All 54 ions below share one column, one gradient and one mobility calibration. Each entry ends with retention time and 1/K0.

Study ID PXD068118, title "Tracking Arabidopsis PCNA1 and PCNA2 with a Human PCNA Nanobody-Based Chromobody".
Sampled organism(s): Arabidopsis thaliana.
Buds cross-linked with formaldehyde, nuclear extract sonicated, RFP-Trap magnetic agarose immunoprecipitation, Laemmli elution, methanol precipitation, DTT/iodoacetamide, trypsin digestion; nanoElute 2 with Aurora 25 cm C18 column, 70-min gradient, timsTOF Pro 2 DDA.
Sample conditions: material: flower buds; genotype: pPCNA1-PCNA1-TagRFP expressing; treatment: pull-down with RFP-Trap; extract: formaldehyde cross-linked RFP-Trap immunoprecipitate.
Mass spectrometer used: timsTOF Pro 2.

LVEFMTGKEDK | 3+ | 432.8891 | 27.1 min | 0.766
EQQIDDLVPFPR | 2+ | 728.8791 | 60.9 min | 0.972
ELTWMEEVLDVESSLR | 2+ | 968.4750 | 78.9 min | 1.150
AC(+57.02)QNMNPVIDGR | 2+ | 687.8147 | 21.4 min | 0.934
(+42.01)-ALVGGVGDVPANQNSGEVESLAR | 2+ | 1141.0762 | 58.6 min | 1.215
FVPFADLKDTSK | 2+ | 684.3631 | 42.0 min | 1.013
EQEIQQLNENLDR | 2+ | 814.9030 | 29.5 min | 1.025
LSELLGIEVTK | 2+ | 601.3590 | 55.6 min | 0.899
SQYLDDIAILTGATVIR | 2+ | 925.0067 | 75.4 min | 1.123
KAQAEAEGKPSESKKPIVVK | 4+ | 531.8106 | 11.5 min | 0.878
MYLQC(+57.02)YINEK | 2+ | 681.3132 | 40.6 min | 0.988
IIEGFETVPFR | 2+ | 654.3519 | 58.8 min | 0.928
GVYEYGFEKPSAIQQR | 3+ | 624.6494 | 32.8 min | 0.838
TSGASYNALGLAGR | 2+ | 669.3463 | 32.6 min | 0.932
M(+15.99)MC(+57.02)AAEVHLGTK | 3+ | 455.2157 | 21.5 min | 0.790
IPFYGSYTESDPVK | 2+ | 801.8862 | 44.9 min | 1.039
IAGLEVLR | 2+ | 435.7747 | 44.2 min | 0.788
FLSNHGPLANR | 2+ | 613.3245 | 20.1 min | 0.916
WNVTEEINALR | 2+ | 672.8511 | 60.7 min | 0.912
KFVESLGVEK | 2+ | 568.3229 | 23.5 min | 0.891
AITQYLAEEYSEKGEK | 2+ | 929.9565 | 36.0 min | 1.155
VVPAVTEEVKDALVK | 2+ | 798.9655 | 50.6 min | 1.114
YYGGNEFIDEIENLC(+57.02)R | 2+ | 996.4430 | 71.7 min | 1.154
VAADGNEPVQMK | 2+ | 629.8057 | 16.0 min | 0.911
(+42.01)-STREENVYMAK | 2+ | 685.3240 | 17.6 min | 0.997
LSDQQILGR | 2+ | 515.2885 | 25.2 min | 0.818
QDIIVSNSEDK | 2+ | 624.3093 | 17.6 min | 0.923
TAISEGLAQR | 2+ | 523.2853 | 18.9 min | 0.832
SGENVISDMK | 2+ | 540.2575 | 22.5 min | 0.868
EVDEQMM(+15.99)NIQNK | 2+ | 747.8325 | 15.8 min | 0.969
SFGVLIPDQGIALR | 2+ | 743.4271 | 68.5 min | 0.996
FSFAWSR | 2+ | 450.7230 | 49.1 min | 0.790
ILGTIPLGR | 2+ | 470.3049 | 45.5 min | 0.811
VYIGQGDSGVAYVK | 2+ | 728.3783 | 31.9 min | 0.992
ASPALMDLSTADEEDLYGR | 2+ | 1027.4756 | 57.5 min | 1.158
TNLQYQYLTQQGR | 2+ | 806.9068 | 32.0 min | 1.023
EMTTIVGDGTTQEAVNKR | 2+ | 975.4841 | 23.9 min | 1.209
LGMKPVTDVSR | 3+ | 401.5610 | 20.4 min | 0.762
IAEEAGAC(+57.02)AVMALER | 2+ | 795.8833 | 45.6 min | 1.011
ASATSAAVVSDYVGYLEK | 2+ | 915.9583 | 60.6 min | 1.122
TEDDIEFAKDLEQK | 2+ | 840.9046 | 38.0 min | 1.120
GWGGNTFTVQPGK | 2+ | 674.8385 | 35.6 min | 0.911
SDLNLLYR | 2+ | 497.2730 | 41.6 min | 0.852
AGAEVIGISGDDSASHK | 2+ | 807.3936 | 21.6 min | 1.101
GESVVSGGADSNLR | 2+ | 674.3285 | 17.0 min | 0.926
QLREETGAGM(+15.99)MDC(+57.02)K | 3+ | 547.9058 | 12.5 min | 0.789
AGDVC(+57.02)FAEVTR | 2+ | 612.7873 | 29.9 min | 0.890
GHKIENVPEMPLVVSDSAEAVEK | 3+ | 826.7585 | 49.8 min | 0.942
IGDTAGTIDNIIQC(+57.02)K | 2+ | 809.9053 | 46.5 min | 1.059
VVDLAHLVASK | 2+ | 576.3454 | 45.0 min | 0.901
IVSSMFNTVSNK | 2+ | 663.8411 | 35.5 min | 0.930
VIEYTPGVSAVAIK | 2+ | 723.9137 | 45.9 min | 0.972
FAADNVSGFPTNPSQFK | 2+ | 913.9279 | 49.4 min | 1.097
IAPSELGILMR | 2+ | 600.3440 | 61.2 min | 0.911